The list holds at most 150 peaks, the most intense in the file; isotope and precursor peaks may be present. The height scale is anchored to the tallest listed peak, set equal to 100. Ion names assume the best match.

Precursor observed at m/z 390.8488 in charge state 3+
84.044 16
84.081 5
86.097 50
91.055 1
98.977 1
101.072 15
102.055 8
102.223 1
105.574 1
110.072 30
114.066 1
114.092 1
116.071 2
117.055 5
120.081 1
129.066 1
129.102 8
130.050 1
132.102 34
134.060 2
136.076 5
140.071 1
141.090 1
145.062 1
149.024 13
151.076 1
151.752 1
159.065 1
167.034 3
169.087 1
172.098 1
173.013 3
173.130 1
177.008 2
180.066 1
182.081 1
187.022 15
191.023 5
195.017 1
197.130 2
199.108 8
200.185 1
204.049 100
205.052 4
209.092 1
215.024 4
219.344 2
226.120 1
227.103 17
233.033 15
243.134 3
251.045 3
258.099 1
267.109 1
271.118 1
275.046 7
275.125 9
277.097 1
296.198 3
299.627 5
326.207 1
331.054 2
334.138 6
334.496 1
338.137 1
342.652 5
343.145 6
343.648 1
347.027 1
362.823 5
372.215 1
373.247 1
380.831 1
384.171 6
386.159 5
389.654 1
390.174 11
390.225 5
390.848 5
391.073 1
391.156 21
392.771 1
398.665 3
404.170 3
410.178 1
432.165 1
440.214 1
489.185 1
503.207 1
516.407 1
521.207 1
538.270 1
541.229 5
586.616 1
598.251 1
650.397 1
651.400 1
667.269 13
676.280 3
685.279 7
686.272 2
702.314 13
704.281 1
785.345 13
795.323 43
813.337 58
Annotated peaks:
84.044: imm. E-H2O
86.097: imm. L/I
101.072: imm. Q
102.055: imm. E
110.072: imm. H
114.092: y1-H2O
132.102: y1
145.062: internal-GS
199.108: internal-PE-CO
209.092: internal-PE-H2O
226.120: internal-QP
227.103: internal-PE
243.134: y2-H2O
267.109: internal-HE
271.118: b4(2+)
275.125: b2
299.627: b5(2+)
334.138: b6-H2O(2+)
343.145: b6(2+)
343.648: b6(2+) 13C
386.159: b3-H2O
390.848: precursor(3+)
398.665: b7-NH3(2+)
404.170: b3
410.178: internal-HGSQ
541.229: b4
598.251: b5
667.269: b6-H2O
685.279: b6
785.345: a7
795.323: b7-H2O
813.337: b7
Best candidate: HHEHGSQPEL [secure]
Calculated mass: 1169.5214 Da | Precursor mass error: +2.7 ppm | Explained intensity: 54% | Backbone bonds with an ion: 7 of 9 | Organism: Homo sapiens | Neutral mass: 1169.525 Da | Order not fixed by the main ion series: P8-E9

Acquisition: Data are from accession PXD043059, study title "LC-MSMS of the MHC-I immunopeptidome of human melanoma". Sample species: Homo sapiens. The sample: extract: MHC class I immunoprecipitated peptides. The workflow contained no protease digestion step. Which instrument? orbitrap.